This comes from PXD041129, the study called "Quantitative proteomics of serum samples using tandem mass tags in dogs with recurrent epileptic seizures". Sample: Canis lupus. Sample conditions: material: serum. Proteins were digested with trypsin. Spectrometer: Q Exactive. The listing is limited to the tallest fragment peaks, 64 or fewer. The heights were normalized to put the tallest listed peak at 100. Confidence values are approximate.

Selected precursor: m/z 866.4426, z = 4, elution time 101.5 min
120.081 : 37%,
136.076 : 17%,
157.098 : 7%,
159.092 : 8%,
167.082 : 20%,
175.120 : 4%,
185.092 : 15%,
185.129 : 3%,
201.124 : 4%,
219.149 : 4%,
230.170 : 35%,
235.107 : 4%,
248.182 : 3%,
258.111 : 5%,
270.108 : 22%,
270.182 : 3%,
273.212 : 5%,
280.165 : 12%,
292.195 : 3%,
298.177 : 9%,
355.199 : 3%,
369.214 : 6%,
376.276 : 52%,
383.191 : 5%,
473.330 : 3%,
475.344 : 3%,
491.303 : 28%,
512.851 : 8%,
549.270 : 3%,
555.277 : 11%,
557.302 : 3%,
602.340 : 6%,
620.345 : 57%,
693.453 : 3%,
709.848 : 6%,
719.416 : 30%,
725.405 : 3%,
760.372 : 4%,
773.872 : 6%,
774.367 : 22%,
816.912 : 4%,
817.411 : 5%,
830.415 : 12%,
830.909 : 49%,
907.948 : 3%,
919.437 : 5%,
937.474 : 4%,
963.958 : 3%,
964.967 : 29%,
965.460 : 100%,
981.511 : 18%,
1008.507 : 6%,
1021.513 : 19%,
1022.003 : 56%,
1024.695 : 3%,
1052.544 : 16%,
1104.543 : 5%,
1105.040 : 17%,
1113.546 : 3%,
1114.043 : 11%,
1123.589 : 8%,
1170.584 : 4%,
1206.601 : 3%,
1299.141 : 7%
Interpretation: (+229.16)-SQ(+0.98)C(+57.02)LAEVERDELPGDLPSLAADFVEDK(+229.16)
Match confidence: 90%
Next best: nothing close
PTMs: a TMT 6/10/11-plex tag on the N-terminus, deamidation on Q2, carbamidomethylation on C3 and a TMT 6/10/11-plex tag on K27; Elemental formula: C144[13C]8H242N34[15N]2O53S; Calculated mass: 3461.7278 Da; Mass error: +3.9 ppm; Bond coverage: 16 of 26; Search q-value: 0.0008; Precursor neutral mass: 3461.741 Da; Residues whose order the peaks leave open: S1-E6, V7-D10, P13-G14, P17-S18
Assigned peaks: {"965.460": "b15 2+", "620.345": "y3", "1022.003": "b16 2+", "376.276": "y1", "830.909": "b12 2+", "120.081": "imm. F", "230.170": "cleaved tag", "719.416": "y4", "491.303": "y2", "774.367": "b11 2+", "270.108": "internal PGD", "167.082": "internal PS-H2O", "981.511": "y6", "1105.040": "b18-H2O 2+", "1052.544": "y7", "185.092": "internal PS", "280.165": "internal LPS-H2O", "555.277": "internal PSLAAD", "1114.043": "b18 2+", "298.177": "internal LPS", "1123.589": "y8", "157.098": "internal PS-CO", "1299.141": "b22 2+", "709.848": "b10 2+", "369.214": "internal PSLA", "602.340": "y3-H2O", "383.191": "internal LPGD", "258.111": "internal AAD", "919.437": "b6", "201.124": "internal SL", "1170.584": "b19 2+", "185.129": "internal LA", "907.948": "b14 2+"}